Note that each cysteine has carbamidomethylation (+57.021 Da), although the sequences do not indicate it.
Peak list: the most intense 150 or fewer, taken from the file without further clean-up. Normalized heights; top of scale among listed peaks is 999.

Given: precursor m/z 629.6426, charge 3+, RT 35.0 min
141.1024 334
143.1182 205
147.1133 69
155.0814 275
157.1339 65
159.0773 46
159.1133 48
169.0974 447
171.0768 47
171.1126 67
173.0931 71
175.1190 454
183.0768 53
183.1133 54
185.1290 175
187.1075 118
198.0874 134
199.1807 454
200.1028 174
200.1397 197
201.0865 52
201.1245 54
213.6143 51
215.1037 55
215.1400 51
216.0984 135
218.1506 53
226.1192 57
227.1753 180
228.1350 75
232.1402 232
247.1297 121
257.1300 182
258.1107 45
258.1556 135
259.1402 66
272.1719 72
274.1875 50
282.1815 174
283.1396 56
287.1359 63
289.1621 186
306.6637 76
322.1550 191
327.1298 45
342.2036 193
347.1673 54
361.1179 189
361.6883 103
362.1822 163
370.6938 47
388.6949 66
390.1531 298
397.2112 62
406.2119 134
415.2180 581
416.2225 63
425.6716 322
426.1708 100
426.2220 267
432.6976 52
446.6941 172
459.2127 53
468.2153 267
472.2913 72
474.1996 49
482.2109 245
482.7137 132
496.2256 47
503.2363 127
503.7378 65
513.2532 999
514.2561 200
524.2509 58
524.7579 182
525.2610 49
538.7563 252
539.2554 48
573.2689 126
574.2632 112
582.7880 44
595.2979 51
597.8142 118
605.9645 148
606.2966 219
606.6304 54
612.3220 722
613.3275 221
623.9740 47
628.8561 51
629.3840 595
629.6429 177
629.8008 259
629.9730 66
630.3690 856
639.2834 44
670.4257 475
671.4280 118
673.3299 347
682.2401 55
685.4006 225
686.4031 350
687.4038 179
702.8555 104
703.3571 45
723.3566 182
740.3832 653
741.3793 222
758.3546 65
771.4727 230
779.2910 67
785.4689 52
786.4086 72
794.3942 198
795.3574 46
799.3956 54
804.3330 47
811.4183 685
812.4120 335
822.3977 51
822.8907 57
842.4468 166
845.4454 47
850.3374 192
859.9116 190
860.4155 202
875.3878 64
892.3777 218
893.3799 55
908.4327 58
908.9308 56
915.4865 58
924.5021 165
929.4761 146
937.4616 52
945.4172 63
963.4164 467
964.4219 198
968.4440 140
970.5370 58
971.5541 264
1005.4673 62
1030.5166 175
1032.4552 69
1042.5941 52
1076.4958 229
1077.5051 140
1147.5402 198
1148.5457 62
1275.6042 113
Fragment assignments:
ion	m/z
a2	141.1024
PG internal	155.0814
LA-CO internal	157.1339
VS-CO internal	159.1133
b2	169.0974
y1	175.1190
LA internal	185.1290
VS internal	187.1075
LL-CO internal	199.1807
AQ internal	200.1028
QV-CO internal	200.1397
y3++	213.6143
b3	226.1192
LL internal	227.1753
QV internal	228.1350
y4++	257.1300
QE internal	258.1107
PGQ internal	283.1396
y2	289.1621
y5++	306.6637
DLL internal	342.2036
y6-H2O++	361.6883
y6-NH3++	362.1822
y6++	370.6938
y7-H2O++	397.2112
y7++	406.2119
b8++	425.6716
b8++ 13C	426.1708
y3	426.2220
b9++	482.2109
b9++ 13C	482.7137
y4-NH3	496.2256
y4	513.2532
y4 13C	514.2561
b10++	538.7563
b10++ 13C	539.2554
y5-NH3	595.2979
y16+++	605.9645
y16+++ 13C	606.2966
y16+++ 13C2	606.6304
y5	612.3220
y5 13C	613.3275
p-NH3+++	623.9740
p+++	629.6429
p+++ 13C	629.9730
y12++	702.8555
y12++ 13C	703.3571
y6-NH3	723.3566
y6	740.3832
y7-NH3	794.3942
y7	811.4183
y14-H2O++	822.3977
y14-NH3++	822.8907
b8	850.3374
y15++	859.9116
y15++ 13C	860.4155
y16++	908.4327
y16++ 13C	908.9308
y8	924.5021
b9-H2O	945.4172
b9	963.4164
b9 13C	964.4219
b10	1076.4958
b10 13C	1077.5051
b11	1147.5402
b11 13C	1148.5457
b12	1275.6042
Peptide: APGQEHDDLLAQVSHNR
Certainty: 0.99
Explained intensity: 53%; Backbone bonds with an ion: 13 of 16; Source protein: Purine nucleoside phosphorylase (MXAN_5935, Q1CZV1); Position in protein: 216-232; Species: Myxococcus xanthus; Observed mass: 1885.906 Da; Residues whose order the peaks leave open: Q4-E5, H6-D8
Probably mixed in: ASGAEATPSVIVR (2+), giving b2 159.0773, b3 216.0984, y2 274.1875, b4 287.1359, y6 670.4257, y7 771.4727, y9 971.5541, y10 1042.5941

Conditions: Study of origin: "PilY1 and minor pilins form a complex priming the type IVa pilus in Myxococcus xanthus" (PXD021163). The specimen is from Myxococcus xanthus DK 1622. Digestion of the proteins employed trypsin. Measured on Q Exactive.